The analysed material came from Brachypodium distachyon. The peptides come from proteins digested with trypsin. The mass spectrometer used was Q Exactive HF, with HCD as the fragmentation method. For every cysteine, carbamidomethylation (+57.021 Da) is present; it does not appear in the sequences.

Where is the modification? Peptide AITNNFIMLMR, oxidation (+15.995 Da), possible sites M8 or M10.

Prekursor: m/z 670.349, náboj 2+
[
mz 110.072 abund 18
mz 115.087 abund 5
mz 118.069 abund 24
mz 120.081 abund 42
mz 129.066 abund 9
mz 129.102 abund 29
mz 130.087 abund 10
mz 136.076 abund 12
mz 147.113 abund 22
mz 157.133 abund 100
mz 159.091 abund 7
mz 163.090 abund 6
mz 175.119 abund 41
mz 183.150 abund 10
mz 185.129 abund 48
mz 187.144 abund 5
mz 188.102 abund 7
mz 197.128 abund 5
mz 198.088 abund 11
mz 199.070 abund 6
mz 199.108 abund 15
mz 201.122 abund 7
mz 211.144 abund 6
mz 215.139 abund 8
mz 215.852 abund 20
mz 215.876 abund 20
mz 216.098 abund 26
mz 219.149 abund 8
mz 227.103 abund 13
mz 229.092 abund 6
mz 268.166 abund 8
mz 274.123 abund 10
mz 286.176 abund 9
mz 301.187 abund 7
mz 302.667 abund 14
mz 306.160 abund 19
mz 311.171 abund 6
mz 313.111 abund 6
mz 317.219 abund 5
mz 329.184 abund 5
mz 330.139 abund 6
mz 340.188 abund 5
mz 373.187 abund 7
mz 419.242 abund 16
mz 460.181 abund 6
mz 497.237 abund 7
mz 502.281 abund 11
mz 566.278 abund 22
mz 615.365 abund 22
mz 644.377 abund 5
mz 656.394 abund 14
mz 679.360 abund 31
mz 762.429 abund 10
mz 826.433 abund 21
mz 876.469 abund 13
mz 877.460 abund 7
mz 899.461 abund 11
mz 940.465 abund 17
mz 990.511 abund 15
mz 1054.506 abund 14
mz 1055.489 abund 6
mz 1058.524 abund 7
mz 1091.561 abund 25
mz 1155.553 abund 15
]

Supporting ion data: y(2) at 306.160 and y(3) at 419.242. Fit: M8, not M10. The modified residue is M8: AITNNFIM(ox)LMR.

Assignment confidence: high
Fragment annotation: 120.081 -> immonium F; 157.133 -> a(2); 175.119 -> y(1); 185.129 -> b(2); 187.144 -> internal IT-CO; 188.102 -> internal TN-CO; 197.128 -> internal IT-H2O; 198.088 -> internal TN-H2O; 215.139 -> internal IT; 216.098 -> internal TN; 229.092 -> internal NN; 268.166 -> b(3)-H2O; 286.176 -> b(3); 306.160 -> y(2); 311.171 -> internal ITN-H2O; 329.184 -> internal ITN; 330.139 -> internal TNN; 340.188 -> y(5)(2+); 419.242 -> y(3); 497.237 -> b(5)-NH3; 502.281 -> y(4)-CH4SO; 566.278 -> y(4); 615.365 -> y(5)-CH4SO; 679.360 -> y(5); 762.429 -> y(6)-CH4SO; 826.433 -> y(6); 876.469 -> y(7)-CH4SO; 940.465 -> y(7); 990.511 -> y(8)-CH4SO; 1054.506 -> y(8); 1091.561 -> y(9)-CH4SO; 1155.553 -> y(9)